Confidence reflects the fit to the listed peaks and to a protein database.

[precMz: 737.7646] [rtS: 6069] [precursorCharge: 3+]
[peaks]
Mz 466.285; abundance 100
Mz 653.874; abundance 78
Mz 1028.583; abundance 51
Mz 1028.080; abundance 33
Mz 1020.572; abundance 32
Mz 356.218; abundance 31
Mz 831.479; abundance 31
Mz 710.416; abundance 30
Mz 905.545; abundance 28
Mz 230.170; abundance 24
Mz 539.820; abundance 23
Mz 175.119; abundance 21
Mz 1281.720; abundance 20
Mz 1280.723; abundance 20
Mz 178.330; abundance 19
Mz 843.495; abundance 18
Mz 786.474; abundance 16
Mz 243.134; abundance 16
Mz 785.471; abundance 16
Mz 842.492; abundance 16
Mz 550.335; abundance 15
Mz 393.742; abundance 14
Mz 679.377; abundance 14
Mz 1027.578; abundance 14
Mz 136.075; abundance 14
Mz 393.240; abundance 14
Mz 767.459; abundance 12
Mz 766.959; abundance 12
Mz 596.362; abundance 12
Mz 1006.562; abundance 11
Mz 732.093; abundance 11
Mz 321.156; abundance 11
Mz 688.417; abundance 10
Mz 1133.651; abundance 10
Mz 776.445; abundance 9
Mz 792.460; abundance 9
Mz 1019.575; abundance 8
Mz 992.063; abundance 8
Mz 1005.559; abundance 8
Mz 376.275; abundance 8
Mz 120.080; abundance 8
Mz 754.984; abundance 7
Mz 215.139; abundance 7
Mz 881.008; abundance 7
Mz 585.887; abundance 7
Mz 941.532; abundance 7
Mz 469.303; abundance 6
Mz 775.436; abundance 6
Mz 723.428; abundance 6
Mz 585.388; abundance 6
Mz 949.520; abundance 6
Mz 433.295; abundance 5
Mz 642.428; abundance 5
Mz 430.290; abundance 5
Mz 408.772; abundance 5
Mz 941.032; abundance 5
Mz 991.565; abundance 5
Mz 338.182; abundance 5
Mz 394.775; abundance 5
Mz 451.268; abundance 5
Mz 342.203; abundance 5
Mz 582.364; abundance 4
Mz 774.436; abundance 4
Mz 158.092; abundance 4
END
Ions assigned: 175.119: y1, 338.182: y2, 451.268: y3, 550.335: y4, 679.377: y5, 792.460: y6, 905.545: y7, 1020.572: y8, 1133.651: y9, 1280.723: y10, 941.032: y13(2+), 408.772: b3(2+), 466.285: b4(2+), 539.820: b5(2+), 596.362: b6(2+), 653.874: b7(2+), 710.416: b8(2+), 766.959: b9(2+), 831.479: b10(2+), 881.008: b11(2+), 158.092: y1-17, 321.156: y2-17, 775.436: y6-17, 732.093: precursor-17(3+), 215.139: internal-IE-28, 243.134: internal-IE, 342.203: internal-IDL, 356.218: internal-LIE, 120.080: immonium F, 136.075: immonium Y, 230.170: cleaved tag, 767.459: b9(2+) 13C, 941.532: y13(2+) 13C, 1281.720: y10 13C
Assignment: (+229.16)-TK(+229.16)QDFIDLIEVIYR (very strong)
Modified residues: a TMT 6/10/11-plex tag on the N-terminus and a TMT 6/10/11-plex tag on K2
Chemical formula: C97[13C]8H169N21[15N]2O28
Calculated monoisotopic mass: 2210.2717 Da
Precursor mass error: +0.1 ppm
Matched intensity: 65%
Cleavages seen: 12 of 13
Residues whose order the peaks leave open: K2-Q3

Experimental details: The sample was taken from Homo sapiens. Sample details: material: cultured cells. Enzyme: trypsin. Mass spectrometer Orbitrap Fusion Lumos, fragmentation HCD.